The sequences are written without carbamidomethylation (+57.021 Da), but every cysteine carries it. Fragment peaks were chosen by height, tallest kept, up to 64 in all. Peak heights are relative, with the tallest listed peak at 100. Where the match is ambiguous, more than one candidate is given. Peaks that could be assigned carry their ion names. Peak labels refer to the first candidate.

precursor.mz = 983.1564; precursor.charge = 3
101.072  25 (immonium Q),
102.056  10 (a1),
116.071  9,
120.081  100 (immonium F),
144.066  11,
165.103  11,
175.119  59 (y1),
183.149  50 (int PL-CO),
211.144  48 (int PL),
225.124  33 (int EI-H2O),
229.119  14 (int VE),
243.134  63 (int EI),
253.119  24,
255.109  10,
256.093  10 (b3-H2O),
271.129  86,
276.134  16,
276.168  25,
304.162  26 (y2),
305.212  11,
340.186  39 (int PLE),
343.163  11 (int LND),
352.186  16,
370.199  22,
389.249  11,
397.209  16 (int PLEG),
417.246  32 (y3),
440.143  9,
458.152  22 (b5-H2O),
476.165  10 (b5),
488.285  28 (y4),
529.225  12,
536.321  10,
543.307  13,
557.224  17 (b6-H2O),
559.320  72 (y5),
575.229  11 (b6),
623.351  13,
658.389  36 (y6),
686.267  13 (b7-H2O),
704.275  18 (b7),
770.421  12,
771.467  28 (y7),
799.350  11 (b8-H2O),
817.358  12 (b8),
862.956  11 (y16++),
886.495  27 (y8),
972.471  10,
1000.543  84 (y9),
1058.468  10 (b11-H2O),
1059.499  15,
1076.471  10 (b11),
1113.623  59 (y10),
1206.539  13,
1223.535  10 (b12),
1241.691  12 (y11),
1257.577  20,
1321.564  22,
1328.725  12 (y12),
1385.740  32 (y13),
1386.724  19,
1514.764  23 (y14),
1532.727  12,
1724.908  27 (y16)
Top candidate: EGSSDVEITSAFPLEGSQLNDLVAALER
Certainty: secure
PTMs: none | Calculated monoisotopic mass: 2946.4458 Da | Mass error: +0.5 ppm | Intensity explained: 72% | Bonds covered: 20 of 27 | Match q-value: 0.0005 | Stretches of unproven order: E1-D5, T9-A11, P13-L14

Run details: The sample was obtained from Cupriavidus necator H16. Sample details: strain: Re2058/pCB113 (derived from H16); material: promoter pull-down eluate from crude protein extract; medium: mineral salts medium with canola oil and urea; treatment: promoter DNA pull-down. The protease used was trypsin. Instrument used: Q Exactive HF. Processing: isotope clusters collapsed and converted to charge 1; other peaks left as measured.